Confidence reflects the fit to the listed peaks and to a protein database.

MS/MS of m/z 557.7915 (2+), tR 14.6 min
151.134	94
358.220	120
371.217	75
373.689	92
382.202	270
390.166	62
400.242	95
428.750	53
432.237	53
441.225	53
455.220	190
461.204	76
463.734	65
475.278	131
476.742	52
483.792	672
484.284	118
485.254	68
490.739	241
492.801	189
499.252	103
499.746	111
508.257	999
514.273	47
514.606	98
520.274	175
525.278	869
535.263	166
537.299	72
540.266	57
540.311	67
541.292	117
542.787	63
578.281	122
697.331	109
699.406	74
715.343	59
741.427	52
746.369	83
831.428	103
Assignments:
* 373.689 = b6-NH3^2
* 382.202 = b6^2
* 390.166 = int(PEY)
* 400.242 = b3
* 455.220 = b7-NH3^2
* 461.204 = int(PEYA)
* 463.734 = b7^2
* 490.739 = b8-NH3^2
* 499.252 = b8^2
* 514.273 = y8^2
* 520.274 = b4-NH3
* 537.299 = b4
* 578.281 = y5
* 697.331 = y6-H2O
* 715.343 = y6
* 746.369 = b6-NH3
Suggested sequence: SRRHPEYAV
Chance of being right: 99%
Formula: C48H75N17O14 | Share of listed intensity explained: 29% | Cleavages seen: 6 of 8 | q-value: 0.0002 | Neutral mass: 1113.568 Da | Order not shown by the fragments: P5-E6

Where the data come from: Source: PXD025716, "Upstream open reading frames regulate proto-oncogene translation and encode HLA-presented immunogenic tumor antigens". The sample material stems from Homo sapiens. Recorded for this sample: material: CD34-enriched hematopoietic progenitor cells from mobilized blood; clinical group: benign (no hematological malignancy); extract: HLA class I peptides (W6/32 immunoaffinity); method: nano-LC-MS/MS, Orbitrap Fusion Lumos, CID, positive. The workflow contained no protease digestion step. Fragmentation | CID.